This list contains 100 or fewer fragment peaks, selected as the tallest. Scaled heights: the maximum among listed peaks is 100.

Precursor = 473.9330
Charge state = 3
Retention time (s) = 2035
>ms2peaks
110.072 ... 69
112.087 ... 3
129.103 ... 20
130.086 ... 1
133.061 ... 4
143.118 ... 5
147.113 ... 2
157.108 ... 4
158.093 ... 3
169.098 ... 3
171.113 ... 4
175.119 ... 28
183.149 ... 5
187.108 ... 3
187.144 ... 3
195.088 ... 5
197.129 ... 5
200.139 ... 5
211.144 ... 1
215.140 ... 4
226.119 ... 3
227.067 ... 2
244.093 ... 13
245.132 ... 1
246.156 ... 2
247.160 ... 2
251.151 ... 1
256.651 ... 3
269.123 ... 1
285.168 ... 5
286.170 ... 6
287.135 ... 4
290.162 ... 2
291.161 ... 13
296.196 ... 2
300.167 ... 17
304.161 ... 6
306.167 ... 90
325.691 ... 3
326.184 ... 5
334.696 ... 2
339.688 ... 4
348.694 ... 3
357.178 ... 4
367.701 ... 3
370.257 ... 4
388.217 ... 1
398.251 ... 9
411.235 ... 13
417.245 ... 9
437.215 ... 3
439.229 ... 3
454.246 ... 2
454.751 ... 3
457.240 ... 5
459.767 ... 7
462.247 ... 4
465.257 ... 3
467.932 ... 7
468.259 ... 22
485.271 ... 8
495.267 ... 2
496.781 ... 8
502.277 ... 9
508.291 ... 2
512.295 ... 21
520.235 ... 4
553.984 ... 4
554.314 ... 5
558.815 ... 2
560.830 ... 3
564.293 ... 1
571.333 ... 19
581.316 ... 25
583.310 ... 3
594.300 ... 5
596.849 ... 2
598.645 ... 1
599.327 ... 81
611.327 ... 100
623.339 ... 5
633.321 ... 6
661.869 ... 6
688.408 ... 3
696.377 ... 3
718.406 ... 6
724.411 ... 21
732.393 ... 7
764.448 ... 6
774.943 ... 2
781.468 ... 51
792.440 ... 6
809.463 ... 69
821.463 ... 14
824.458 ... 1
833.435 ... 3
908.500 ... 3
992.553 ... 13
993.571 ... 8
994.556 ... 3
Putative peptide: RQLNSPLHGLER
Confidence: very high
Molecular formula: C60H102N22O18
Error: +2.1 ppm
Explained intensity: 78%
Backbone bonds with an ion: 9 of 11
Order taken from the database: R1-Q2, H8-G9
Ion assignments: 110.07 imm H | 112.09 imm R-NH3 | 143.12 int GL-CO | 157.11 y1-H2O | 158.09 y1-NH3 | 171.11 int GL | 175.12 y1 | 183.15 int PL-CO | 195.09 int HG | 211.14 int PL | 251.15 int LH | 256.65 b4^2 | 285.17 b2 | 287.14 y2-NH3 | 291.16 b5-H2O^2 | 300.17 b5^2 | 304.16 y2 | 306.17 y5^2 | 339.69 b6-H2O^2 | 348.69 b6^2 | 370.26 a3 | 398.25 b3 | 411.24 y7^2 | 417.25 y3 | 437.22 int HGLE | 454.75 y8^2 | 457.24 y4-NH3 | 465.26 b8-NH3^2 | 467.93 parent-H2O^3 | 468.26 parent-NH3^3 | 495.27 b4-NH3 | 502.28 b9^2 | 512.30 b4 | 558.82 b10^2 | 571.33 a5 | 581.32 b5-H2O | 594.30 y5-NH3 | 599.33 b5 | 611.33 y5 | 623.34 b11^2 | 696.38 b6 | 724.41 y6 | 781.47 a7 | 792.44 b7-NH3 | 809.46 b7 | 821.46 y7 | 908.50 y8

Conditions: The biological source of the sample is Homo sapiens. Ion dissociation was performed by HCD.